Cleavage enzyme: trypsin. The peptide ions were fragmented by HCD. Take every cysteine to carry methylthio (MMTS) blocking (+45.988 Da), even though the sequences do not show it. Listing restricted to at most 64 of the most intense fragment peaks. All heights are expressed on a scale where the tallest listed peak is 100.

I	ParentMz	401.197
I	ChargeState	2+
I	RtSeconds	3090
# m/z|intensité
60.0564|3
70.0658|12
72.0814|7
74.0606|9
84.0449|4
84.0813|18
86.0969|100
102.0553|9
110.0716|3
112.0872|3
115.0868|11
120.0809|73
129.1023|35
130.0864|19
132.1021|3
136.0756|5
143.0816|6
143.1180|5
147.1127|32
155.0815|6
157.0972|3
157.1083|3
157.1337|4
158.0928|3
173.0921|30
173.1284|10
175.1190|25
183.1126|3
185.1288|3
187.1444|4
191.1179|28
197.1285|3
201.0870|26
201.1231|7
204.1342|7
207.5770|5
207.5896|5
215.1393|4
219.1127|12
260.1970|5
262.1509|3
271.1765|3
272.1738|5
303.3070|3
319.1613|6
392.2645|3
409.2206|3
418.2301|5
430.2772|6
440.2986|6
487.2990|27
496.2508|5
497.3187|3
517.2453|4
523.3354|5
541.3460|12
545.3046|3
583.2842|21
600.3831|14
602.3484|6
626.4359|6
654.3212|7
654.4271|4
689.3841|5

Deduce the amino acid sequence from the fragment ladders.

The precursor m/z of 401.197 at charge 2+ translates to a neutral mass of 800.379 Da.

y series, read from the C-terminus, starting from water plus a proton (19.018):
y1 175.1190: +156.1012 = R
y2 262.1509: +87.0319 = S
y3 409.2206: +147.0697 = F
y4 496.2508: +87.0302 = S
y5 583.2842: +87.0334 = S
y6 654.3212: +71.0370 = A
Taking the last y ion from MH+ leaves 147.07 = F

Spectrum assigned to FASSFSR (calc. 800.382 Da).

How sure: firm
Annotated peaks:
112.09: Imm-R-NH3
120.08: Imm-F
157.11: y1-H2O+
158.09: y1-NH3+
175.12: y1+
191.12: a2+
219.11: b2+
262.15: y2+
409.22: y3+
496.25: y4+
583.28: y5+
654.32: y6+